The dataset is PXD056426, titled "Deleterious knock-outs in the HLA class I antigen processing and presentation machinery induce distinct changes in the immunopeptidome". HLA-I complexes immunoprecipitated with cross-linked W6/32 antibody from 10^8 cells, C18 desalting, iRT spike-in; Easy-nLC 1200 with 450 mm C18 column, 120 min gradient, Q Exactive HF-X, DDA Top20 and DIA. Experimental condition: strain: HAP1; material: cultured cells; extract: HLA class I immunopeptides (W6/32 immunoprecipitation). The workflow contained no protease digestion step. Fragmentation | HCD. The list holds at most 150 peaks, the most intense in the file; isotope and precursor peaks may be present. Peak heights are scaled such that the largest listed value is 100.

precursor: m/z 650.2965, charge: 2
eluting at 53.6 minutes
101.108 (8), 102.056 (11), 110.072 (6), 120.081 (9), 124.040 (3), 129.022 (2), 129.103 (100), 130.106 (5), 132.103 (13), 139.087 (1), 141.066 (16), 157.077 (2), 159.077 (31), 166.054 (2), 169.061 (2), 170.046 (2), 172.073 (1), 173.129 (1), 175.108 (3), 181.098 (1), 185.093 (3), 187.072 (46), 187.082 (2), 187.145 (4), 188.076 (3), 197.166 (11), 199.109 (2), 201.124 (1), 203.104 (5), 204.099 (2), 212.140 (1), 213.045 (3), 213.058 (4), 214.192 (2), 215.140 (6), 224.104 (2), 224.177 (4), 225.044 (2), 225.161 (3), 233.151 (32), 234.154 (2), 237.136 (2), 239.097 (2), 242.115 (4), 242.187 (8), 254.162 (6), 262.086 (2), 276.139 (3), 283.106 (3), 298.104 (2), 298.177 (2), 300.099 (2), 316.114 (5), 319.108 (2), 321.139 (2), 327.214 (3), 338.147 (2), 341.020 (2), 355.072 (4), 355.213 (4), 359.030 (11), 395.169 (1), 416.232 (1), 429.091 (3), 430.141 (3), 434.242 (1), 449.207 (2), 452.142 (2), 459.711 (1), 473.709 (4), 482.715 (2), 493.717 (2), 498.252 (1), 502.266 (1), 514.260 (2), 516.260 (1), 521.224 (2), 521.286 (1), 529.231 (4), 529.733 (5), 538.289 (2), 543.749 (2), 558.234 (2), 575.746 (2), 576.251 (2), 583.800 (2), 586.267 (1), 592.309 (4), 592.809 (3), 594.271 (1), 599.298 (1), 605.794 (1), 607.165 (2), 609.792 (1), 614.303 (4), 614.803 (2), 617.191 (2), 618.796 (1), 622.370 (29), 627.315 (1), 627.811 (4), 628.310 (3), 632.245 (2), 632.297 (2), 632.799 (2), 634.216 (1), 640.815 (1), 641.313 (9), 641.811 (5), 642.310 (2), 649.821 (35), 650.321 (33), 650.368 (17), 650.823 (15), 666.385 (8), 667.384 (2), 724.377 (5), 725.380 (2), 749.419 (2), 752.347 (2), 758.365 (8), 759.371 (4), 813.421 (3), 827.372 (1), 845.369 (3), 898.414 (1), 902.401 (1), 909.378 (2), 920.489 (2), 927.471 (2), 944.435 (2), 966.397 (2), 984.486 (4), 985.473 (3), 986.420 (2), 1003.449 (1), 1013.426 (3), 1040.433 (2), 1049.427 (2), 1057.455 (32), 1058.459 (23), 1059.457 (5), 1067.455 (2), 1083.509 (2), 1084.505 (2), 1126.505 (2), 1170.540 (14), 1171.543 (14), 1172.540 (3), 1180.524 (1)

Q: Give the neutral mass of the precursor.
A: 1298.578 Da = 2 × (m/z − 1.00728).

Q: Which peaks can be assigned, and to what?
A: y1 +L = 132.103, y2 +T = 233.151, y5 +FGT = 538.289, y6 +K = 666.385, y7 +M(ox) = 813.421, y8 +N = 927.471, y9 +G = 984.486, b2 +GE = 187.072, b3 +E = 316.114, b6 +GNM(ox) = 634.216, b8 +KF = 909.378, b9 +G = 966.397, b10 +T = 1067.455, y2-H2O = 215.140, y7-CH4SO = 749.419, y9-CH4SO = 920.489, b2-H2O = 169.061, b3-H2O = 298.104, b6-NH3 = 617.191, b9-CH4SO = 902.401, b10-CH4SO = 1003.449, b11-H2O^2+ = 575.746, a2 = 159.077, internal-GNM(ox) = 319.108, internal-KFGT = 434.242, immonium K = 101.108, immonium E = 102.056, immonium F = 120.081, b2 isotope = 188.076, y2 isotope = 234.154, b11-H2O^2+ isotope = 576.251, y6 isotope = 667.384

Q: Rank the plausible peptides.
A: GEEGNM(ox)KFGTTL
Estimated confidence: 0.90

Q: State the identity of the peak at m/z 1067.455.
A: The peak at m/z 1067.455 is the ion b10, which here means the first 10 residues (GEEGNMKFGT), charge 1+.